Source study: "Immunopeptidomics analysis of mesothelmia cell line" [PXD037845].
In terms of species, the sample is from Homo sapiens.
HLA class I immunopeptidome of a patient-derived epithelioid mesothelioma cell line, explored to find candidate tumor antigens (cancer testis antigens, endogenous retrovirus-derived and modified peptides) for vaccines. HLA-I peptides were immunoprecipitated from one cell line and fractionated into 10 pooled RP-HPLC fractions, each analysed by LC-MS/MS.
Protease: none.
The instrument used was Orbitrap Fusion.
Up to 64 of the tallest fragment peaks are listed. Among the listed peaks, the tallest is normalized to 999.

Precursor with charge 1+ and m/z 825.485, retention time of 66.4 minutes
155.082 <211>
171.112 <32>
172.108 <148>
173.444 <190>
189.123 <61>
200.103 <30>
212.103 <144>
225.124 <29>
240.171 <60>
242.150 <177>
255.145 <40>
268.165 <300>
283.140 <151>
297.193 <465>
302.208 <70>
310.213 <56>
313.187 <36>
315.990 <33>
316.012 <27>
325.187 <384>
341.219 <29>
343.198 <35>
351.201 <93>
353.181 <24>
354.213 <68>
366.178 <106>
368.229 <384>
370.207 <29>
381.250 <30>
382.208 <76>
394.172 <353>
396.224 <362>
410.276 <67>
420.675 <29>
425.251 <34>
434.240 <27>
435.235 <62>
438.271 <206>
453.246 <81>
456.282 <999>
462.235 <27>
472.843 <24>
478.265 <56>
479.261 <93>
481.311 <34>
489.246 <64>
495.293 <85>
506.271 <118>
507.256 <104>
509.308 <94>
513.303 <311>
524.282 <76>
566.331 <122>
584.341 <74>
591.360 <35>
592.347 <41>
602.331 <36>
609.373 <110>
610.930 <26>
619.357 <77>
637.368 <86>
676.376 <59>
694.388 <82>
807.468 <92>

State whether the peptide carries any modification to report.
None to report.

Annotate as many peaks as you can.
y2 +GL (189.123); y3 +L (302.208); y5 +PG (456.282); y6 +G (513.303); y7 +A (584.341); b2 +LQ (242.150); b3 +A (313.187); b4 +G (370.207); b6 +PG (524.282); b7 +L (637.368); b8 +G (694.388); y2-H2O (171.112); y4-H2O (341.219); b4-NH3 (353.181); b6-H2O (506.271); b6-NH3 (507.256); b7-H2O (619.357); b8-H2O (676.376); a7 (609.373); precursor-H2O (807.468); internal GPG (212.103); internal PGL (268.165); internal AGPG (283.140); internal GPGL (325.187)

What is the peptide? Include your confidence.
LQAGPGLGL, probability 99%

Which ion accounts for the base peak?
m/z 456.282 represents y5, namely the last 5 residues (PGLGL), charge 1+.

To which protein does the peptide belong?
Nucleolar pre-ribosomal-associated protein 1 (URB1, O60287), residues 1253 to 1261.

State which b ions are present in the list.
b2, b3, b4, b6, b7 and b8.

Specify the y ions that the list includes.
y2, y3, y5, y6 and y7.